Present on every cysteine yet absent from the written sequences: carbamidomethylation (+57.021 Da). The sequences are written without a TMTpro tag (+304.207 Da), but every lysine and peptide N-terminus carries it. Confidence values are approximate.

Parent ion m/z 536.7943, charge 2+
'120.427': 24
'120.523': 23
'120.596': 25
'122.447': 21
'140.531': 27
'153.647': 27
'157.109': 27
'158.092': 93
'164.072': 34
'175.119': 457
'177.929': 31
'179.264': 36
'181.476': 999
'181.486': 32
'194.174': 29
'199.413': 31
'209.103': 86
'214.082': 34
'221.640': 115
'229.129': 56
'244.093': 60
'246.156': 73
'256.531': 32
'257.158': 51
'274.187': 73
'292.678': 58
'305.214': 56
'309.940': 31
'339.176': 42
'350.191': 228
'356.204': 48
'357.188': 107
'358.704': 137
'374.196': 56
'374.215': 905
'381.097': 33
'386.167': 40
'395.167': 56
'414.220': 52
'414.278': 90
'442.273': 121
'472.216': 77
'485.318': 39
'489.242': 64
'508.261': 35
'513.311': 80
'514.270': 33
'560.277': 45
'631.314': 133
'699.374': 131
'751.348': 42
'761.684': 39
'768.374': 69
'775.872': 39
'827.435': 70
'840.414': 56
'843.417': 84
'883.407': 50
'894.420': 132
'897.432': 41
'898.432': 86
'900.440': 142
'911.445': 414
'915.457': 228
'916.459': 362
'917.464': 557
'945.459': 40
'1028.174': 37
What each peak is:
175.119 y1 +R
246.156 y2 +A
374.215 y3 +Q
489.242 y4 +D
560.277 y5 +A
631.314 y6 +A
442.273 b1 +H
513.311 b2 +A
699.374 b4 +AD
350.191 b4++
827.435 b5 +Q
414.220 b5++
157.109 y1-H2O
158.092 y1-NH3
229.129 y2-NH3
356.204 y3-H2O
357.188 y3-NH3
472.216 y4-NH3
414.278 a1
485.318 a2
386.167 int AADQ
305.214 intact tag
Sequence: HAADQAR (0.99)
Molecular formula: C38[13C]7H74N14[15N]2O14
Calculated monoisotopic mass: 1071.5746 Da
Bond coverage: 6 of 6
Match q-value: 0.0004

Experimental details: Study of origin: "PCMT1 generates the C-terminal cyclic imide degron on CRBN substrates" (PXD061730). Species in the dataset: Homo sapiens and Mus musculus. The sample: run type: fraction series; material: hippocampus; tmt channels: wild type and Crbn knockout mice (4 each); fraction: 7. Cleaved with trypsin. Instrument and fragmentation method: Orbitrap Eclipse, HCD.